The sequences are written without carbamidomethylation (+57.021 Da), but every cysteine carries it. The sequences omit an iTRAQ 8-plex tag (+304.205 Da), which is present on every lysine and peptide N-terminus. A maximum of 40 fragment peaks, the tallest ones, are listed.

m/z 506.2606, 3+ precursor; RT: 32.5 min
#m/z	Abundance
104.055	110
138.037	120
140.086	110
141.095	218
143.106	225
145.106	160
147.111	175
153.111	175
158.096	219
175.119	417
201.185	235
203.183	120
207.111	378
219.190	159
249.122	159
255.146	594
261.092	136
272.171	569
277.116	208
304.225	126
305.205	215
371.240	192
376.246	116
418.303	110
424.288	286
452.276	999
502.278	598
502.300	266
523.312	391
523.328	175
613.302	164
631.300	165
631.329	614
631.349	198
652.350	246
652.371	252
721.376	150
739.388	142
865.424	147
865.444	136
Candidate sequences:
- FAESFEMVPR (prob. 0.99)
Modified residues: only the fixed ones
Elemental formula: C62[13C]7H105N16[15N]O19S
Precursor mass error: -6.5 ppm
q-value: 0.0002
Taxon: Arachis hypogaea
Measured neutral mass: 1515.760 Da
Peak assignments: 175.12 y1 +R, 272.17 y2 +P, 371.24 y3 +V, 502.28 y4 +M, 631.33 y5 +E, 865.42 y7 +SF, 452.28 b1 +F, 523.31 b2 +A, 652.37 b3 +E, 739.39 b4 +S, 255.15 y2-NH3, 613.30 y5-H2O, 721.38 b4-H2O, 424.29 a1, 249.12 internal FE-CO, 261.09 internal EM, 277.12 internal FE, 104.06 Imm-M

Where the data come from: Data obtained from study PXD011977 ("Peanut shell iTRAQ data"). Sampled organism(s): Arachis hypogaea. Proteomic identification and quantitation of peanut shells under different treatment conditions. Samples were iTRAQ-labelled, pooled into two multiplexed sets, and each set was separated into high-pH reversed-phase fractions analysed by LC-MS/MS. Sample conditions: run type: fraction series; material: shell; extract: high-pH reversed-phase peptide fraction; itraq channels: mixed treatment conditions. Digested with trypsin. MS used: TripleTOF 5600.